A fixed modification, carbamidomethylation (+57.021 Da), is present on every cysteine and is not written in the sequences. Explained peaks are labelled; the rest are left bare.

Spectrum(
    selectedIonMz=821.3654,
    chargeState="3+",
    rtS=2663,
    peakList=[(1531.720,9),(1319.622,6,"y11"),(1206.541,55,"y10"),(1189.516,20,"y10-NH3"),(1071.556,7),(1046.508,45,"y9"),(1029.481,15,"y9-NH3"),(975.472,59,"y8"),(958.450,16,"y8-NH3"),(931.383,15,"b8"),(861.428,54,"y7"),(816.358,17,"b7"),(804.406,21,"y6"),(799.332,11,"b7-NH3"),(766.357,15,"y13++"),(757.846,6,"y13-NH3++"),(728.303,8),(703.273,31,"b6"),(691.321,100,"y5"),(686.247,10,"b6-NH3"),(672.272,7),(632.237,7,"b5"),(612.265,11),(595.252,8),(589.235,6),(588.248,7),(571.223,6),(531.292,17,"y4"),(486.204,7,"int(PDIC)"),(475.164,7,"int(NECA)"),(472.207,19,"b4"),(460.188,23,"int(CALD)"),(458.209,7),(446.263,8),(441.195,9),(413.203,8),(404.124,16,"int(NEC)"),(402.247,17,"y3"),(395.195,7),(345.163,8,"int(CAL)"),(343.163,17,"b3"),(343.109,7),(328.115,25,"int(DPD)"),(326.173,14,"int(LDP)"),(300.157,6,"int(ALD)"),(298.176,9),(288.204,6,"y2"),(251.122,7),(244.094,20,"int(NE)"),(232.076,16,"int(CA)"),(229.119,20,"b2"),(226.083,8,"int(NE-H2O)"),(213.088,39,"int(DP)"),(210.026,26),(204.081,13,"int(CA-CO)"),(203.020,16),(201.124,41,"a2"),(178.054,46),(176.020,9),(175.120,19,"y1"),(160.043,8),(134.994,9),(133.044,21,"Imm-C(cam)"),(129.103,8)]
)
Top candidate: DINECALDPDICANGICENLR [high, 99%]
Modified residues: only the fixed ones
Formula: C98H160N30O38S3
Monoisotopic mass: 2461.0672 Da
Precursor mass error: +2.9 ppm
Matched intensity: 78%
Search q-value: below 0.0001
Organism: Homo sapiens

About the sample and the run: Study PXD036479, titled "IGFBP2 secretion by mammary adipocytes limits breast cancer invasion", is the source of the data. The analysed material came from Homo sapiens. Sample conditions: material: conditioned medium; extract: GFP-trap immunoprecipitation after DTBP cross-linking. Enzymatic digestion was performed using trypsin. For these measurements the instrument was Q Exactive HF and fragmentation was done by HCD.